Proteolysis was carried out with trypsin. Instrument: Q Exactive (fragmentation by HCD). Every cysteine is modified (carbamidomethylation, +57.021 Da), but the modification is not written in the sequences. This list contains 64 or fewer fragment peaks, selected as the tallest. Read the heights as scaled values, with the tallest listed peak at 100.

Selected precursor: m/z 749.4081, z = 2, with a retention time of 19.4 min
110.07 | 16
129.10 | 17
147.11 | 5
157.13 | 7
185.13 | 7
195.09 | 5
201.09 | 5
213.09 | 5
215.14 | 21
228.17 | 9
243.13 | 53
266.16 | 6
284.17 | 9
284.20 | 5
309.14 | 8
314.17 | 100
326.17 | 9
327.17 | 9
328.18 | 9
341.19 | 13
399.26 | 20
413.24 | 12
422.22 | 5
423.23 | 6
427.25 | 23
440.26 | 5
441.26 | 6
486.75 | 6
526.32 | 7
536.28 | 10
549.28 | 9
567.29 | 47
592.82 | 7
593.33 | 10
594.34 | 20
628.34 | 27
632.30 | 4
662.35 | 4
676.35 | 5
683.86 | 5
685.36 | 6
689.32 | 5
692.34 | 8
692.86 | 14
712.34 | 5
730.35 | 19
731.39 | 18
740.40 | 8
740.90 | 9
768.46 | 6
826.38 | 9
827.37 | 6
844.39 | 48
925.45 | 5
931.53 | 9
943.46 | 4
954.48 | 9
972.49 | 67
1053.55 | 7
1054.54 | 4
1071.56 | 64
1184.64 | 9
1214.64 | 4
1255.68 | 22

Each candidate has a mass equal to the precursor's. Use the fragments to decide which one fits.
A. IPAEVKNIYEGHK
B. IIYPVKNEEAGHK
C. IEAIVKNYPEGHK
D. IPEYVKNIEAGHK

Selected: C, IEAIVKNYPEGHK. b and y ions matched to peaks: 6 for A, 6 for B, 23 for C and 6 for D.

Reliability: 0.99
Matched peaks:
110.07,H immonium
129.10,y1-18
147.11,y1
157.13,AI-28 internal
185.13,AI internal
195.09,GH internal
201.09,EA internal
215.14,a2
228.17,VK internal
243.13,b2
266.16,y2-18
284.17,y2
284.20,AIV internal
314.17,b3
341.19,y3
399.26,a4
413.24,EAIV internal
427.25,b4
486.75,y8^2
526.32,b5
536.28,y9^2
549.28,y5-18
567.29,y5
592.82,y10^2
628.34,y11^2
676.35,b12^2
683.86,y12-18^2
692.86,y12^2
712.34,y6-18
730.35,y6
740.40,p-18^2
740.90,p-17^2
768.46,b7
826.38,y7-18
827.37,y7-17
844.39,y7
931.53,b8
954.48,y8-18
972.49,y8
1053.55,y9-18
1054.54,y9-17
1071.56,y9
1184.64,y10
1214.64,b11
1255.68,y11